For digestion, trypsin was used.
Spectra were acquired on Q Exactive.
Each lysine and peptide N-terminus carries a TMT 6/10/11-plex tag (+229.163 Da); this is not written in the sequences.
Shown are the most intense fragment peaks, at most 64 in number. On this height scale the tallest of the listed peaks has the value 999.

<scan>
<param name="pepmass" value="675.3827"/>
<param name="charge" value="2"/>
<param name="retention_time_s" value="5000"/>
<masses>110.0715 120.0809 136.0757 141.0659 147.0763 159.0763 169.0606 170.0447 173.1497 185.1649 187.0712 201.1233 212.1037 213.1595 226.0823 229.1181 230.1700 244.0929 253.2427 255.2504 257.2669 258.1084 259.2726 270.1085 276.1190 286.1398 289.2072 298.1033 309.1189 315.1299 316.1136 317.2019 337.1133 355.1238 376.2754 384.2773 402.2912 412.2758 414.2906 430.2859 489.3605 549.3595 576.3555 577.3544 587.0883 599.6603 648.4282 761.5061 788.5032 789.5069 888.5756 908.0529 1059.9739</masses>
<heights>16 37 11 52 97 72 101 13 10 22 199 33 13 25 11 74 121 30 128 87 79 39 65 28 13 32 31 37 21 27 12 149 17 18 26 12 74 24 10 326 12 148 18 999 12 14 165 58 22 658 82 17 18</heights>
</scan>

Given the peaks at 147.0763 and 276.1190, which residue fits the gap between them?
The peaks are 129.0427 apart, matching glutamate (E) with residue mass 129.0426.

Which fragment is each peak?
y2 (147.0763), y3 (276.1190), b1 (317.2019), b2 (430.2859), b3 (577.3544), b5 (789.5069), b6 (888.5756), y3-H2O (258.1084), y4-H2O (315.1299), b2-H2O (412.2758), a1 (289.2072), a2 (402.2912), a3 (549.3595), int(EG-CO) (159.0763), int(EG-H2O) (169.0606), int(VL-CO) (185.1649), int(EG) (187.0712), int(VE-CO) (201.1233), int(VL) (213.1595), int(GEG-H2O) (226.0823), int(VE) (229.1181), int(GEG) (244.0929), int(VEG) (286.1398), int(EGE-H2O) (298.1033), int(EGE) (316.1136), immonium F (120.0809), intact tag (230.1700)

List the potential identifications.
SLFVLVEGEGA
Match confidence: 99%
Competing matches: none

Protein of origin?
adenine phosphoribosyltransferase (KIW84_051367, A0A9D5ADT9, Pisum sativum), residues 254 to 264.

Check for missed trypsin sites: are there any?
None present.

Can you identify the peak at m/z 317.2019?
m/z 317.2019, ion b1, the first residue (S), charge 1+.